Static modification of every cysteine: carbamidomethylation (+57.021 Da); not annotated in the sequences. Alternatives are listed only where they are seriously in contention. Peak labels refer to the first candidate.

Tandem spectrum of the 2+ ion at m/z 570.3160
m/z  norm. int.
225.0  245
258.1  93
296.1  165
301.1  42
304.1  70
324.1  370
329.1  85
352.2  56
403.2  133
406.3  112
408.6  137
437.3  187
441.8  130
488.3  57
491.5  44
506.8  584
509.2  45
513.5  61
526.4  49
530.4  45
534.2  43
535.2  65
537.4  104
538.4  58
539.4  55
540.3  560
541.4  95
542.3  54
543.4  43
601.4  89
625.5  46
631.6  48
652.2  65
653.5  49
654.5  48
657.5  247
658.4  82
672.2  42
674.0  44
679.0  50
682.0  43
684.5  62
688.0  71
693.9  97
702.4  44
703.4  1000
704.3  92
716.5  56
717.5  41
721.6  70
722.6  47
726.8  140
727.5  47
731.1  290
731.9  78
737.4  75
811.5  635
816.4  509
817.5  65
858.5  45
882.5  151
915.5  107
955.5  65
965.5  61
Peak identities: 304.1 = y2 | 403.2 = y3 | 540.3 = y4 | 703.4 = y5 | 352.2 = y5++ | 816.4 = y6 | 915.5 = y7 | 506.8 = y8++ | 225.0 = b2 | 324.1 = b3 | 437.3 = b4 | 737.4 = b6 | 965.5 = b8 | 296.1 = a3 | 541.4 = y4 13C | 704.3 = y5 13C | 817.5 = y6 13C
Candidate: [Formyl]-VPVLYHVER [high]
Molecular formula: C53H82N14O14; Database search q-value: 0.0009; Measured neutral mass: 1138.617 Da; Stretches of unproven order: none

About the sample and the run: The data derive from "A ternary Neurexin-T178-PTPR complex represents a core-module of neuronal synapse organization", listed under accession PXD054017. The study's record names Mus musculus and Rattus norvegicus. Protease for the digest: trypsin. Fragmented by CID. MS2 resolution: low (0.5 m/z tolerance).